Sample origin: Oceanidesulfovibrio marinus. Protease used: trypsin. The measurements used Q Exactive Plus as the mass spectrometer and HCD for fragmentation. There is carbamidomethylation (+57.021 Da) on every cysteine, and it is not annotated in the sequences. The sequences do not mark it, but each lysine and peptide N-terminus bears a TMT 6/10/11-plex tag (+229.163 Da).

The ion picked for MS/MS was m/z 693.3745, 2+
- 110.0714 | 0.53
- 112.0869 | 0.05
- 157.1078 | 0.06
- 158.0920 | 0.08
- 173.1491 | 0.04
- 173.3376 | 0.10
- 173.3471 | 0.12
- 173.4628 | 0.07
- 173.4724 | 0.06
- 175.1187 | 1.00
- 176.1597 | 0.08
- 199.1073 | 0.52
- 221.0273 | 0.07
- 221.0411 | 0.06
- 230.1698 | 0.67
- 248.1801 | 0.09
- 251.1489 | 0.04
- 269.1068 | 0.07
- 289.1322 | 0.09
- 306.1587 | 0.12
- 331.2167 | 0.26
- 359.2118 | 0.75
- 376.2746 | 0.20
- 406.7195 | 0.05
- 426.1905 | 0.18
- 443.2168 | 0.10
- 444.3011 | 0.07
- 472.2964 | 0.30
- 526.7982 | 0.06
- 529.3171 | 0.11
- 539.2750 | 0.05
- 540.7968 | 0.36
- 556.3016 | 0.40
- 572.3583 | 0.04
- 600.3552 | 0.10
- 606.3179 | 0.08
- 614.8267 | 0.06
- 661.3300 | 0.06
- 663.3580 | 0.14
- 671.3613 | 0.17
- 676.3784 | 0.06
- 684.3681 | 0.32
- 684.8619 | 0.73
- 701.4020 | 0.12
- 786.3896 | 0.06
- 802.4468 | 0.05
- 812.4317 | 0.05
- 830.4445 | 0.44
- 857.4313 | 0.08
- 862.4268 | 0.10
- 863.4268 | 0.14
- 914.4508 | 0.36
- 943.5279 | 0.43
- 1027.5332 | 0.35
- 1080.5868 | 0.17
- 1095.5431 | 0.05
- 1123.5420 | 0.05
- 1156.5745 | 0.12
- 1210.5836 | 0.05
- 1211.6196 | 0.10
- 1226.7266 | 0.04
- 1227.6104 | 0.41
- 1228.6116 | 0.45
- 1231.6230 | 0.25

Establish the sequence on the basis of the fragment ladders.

Precursor at m/z 693.3745 and 2+, hence neutral mass 1384.734 Da.

y ladder, starting at 19.018 for water plus a proton, read from the C-terminus:
y1 175.1187: +156.1009 = R
y2 306.1587: +131.0400 = M
y3 443.2168: +137.0581 = H
y4 556.3016: +113.0848 = L/I
y6 786.3896: +230.0880 = a gap that could be E + T
y7 857.4313: +71.0417 = A
y8 914.4508: +57.0195 = G
y9 1027.5332: +113.0824 = L/I
The whole peptide (MH+) lies 358.21 above the last y ion, matching E with the terminal +229.16

b ions, from the N-terminus, starting at a proton (1.007):
b1 359.2118: +358.2045 = E with the terminal +229.16
b2 472.2964: +113.0846 = L/I
b3 529.3171: +57.0207 = G
b4 600.3552: +71.0381 = A
b5 701.4020: +101.0468 = T
b6 830.4445: +129.0425 = E
b7 943.5279: +113.0834 = L/I
b8 1080.5868: +137.0589 = H
b9 1211.6196: +131.0328 = M
Interval from the last b ion to the full peptide (MH+ less H2O): 156.11 = R

Matched to ELGATEIHMR, 1384.734 Da calc. Note that the steps do not separate L from I.

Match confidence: 0.99
Ions assigned:
y1	175.1187
y2	306.1587
y3	443.2168
y4	556.3016
y6	786.3896
y7	857.4313
y8	914.4508
y9	1027.5332
b1	359.2118
b2	472.2964
b3	529.3171
b4	600.3552
b5	701.4020
b6	830.4445
b7	943.5279
b8	1080.5868
b8(2+)	540.7968
b9	1211.6196
b9(2+)	606.3179
y1-H2O	157.1078
y1-NH3	158.0920
y2-NH3	289.1322
y3-NH3	426.1905
y4-NH3	539.2750
b6-H2O	812.4317
a1	331.2167
a2	444.3011
a4	572.3583
a6	802.4468
prec-H2O(2+)	684.3681
prec-NH3(2+)	684.8619
internal IH	251.1489
internal HM	269.1068
imm H	110.0714
imm R-NH3	112.0869
cleaved tag	230.1698